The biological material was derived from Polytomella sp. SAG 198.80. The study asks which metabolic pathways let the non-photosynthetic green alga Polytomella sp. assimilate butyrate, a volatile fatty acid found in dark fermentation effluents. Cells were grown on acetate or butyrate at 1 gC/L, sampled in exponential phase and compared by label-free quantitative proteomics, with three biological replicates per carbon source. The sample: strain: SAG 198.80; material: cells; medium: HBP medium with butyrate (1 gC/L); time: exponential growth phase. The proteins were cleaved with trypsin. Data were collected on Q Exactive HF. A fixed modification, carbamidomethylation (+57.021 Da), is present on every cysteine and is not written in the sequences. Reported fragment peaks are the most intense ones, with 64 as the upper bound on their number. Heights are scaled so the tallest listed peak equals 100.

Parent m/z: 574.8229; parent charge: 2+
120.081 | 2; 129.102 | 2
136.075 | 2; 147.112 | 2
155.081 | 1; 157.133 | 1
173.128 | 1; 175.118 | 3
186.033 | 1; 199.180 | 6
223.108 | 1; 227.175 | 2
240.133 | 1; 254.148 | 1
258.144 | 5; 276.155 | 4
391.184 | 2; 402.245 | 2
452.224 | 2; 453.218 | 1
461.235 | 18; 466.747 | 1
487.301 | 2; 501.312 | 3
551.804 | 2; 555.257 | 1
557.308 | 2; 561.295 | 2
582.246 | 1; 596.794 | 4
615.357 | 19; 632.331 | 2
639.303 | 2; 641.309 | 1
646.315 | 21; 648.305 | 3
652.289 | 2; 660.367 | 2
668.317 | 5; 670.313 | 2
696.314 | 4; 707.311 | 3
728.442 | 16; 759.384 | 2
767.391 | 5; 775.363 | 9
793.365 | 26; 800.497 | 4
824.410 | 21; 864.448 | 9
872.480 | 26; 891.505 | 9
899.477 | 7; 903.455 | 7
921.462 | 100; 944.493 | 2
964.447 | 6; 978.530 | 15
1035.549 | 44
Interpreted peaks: {"y_1 +R": 175.118, "y_3 +LN": 402.245, "y_4 +V": 501.312, "y_5 +N": 615.357, "y_6 +I": 728.442, "y_7 +Y": 891.505, "y_8 +S": 978.530, "y_9 +G": 1035.549, "b_3 +IGS": 258.144, "b_3-18": 240.133, "Y immonium": 136.075}
Peptide: IGSYINVLNR
Conf.: high, 99%
Molecular formula: C51H85N15O15
Theoretical neutral mass: 1147.6350 Da
Precursor mass error: -3.2 ppm
Matched intensity: 26%
Bond coverage: 8 of 9
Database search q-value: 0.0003
From protein: EF-hand domain-containing protein (PPAR00522_LOCUS18351, A0A7S0YM00)
Order not shown by the fragments: L8-N9